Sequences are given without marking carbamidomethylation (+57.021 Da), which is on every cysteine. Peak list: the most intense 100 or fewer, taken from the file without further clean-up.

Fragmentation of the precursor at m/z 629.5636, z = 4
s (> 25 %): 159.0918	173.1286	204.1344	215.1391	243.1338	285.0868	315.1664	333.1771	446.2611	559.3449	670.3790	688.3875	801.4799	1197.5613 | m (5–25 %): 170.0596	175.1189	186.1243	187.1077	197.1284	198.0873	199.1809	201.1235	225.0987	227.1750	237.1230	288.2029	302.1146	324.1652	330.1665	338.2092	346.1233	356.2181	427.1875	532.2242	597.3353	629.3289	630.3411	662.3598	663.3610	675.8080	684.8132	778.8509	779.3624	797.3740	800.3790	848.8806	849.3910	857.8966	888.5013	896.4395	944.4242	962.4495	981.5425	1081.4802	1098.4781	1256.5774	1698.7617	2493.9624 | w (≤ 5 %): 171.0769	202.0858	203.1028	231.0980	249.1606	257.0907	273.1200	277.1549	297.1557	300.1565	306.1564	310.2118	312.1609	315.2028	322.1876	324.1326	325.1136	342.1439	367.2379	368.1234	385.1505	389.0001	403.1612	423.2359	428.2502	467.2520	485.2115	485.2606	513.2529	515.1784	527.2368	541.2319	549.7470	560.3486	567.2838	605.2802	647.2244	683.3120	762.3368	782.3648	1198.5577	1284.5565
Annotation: 204.1344 y2 +GK; 333.1771 y3 +E; 446.2611 y4 +L; 559.3449 y5 +L; 688.3875 y6 +E; 801.4799 y7 +L; 888.5013 y8 +S; 302.1146 b2 +WD; 403.1612 b3 +T; 647.2244 b5 +ED; 1098.4781 b9; 549.7470 b9++; 1197.5613 b10 +V; 778.8509 b15++; 857.8966 b17++ +AS; 186.1243 y2-H2O; 187.1077 y2-NH3; 315.1664 y3-H2O; 428.2502 y4-H2O; 670.3790 y6-H2O; 385.1505 b3-H2O; 541.2319 b9-NH3++; 684.8132 b12-NH3++; 848.8806 b17-H2O++; 173.1286 internal-SL-CO; 199.1809 internal-LL-CO; 201.1235 internal-SL; 203.1028 internal-TE-CO; 215.1391 internal-LE-CO; 225.0987 internal-SH; 227.1750 internal-LL; 231.0980 internal-TE; 243.1338 internal-LE; 273.1200 internal-TGGG; 300.1565 internal-LEG; 306.1564 internal-VSH-H2O; 315.2028 internal-KVS; 324.1652 internal-VSH; 330.1665 internal-SLE; 338.2092 internal-LEL-H2O; 346.1233 internal-DTE; 356.2181 internal-LEL; 423.2359 internal-VSHV; 485.2606 internal-ELLE; 159.0918 W immonium; 560.3486 y5 isotope; 1198.5577 b10 isotope
Peptide candidates:
1) WDTEDKVSHVSTGGGASLELLEGK [0.99]
Mods: none
Formula: C108H171N29O40
Monoisotopic mass: 2514.2238 Da
Matched intensity: 74%
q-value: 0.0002
Observed mass: 2514.225 Da
Residues the ladder does not order: W1-D2, E4-D5, K6-H9, S11-G15, G23-K24

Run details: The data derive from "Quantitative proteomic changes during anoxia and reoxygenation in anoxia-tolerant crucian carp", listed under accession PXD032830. Recorded for this sample: organism: Carassius carassius. Digestion enzyme: trypsin. The spectra were recorded on Q Exactive.